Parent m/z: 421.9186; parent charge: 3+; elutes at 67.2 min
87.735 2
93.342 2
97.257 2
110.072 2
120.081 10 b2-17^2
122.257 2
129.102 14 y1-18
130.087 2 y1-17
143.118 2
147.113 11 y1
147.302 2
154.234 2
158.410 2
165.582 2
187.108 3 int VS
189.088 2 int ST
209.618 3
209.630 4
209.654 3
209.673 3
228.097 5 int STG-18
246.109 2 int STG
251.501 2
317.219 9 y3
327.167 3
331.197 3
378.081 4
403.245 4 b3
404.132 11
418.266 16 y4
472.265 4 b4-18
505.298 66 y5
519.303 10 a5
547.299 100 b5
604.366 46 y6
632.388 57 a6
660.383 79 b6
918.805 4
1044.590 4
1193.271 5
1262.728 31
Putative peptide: RVFSGLVSTGLK, 0.99
Monoisotopic mass: 1262.7347 Da
Precursor mass error: -0.6 ppm
Backbone bonds with an ion: 7 of 11
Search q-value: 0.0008
Taxon: Homo sapiens
Residues the ladder does not order: R1-F3, S4-G5, G10-L11

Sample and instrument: The sample was sourced from Homo sapiens. Experimental condition: material: ovarian tumor tissue; clinical group: high-grade serous ovarian carcinoma; extract: MHC class I immunoprecipitated peptides (W6/32). The peptides were analyzed without enzymatic digestion. Instrument = Q Exactive HF.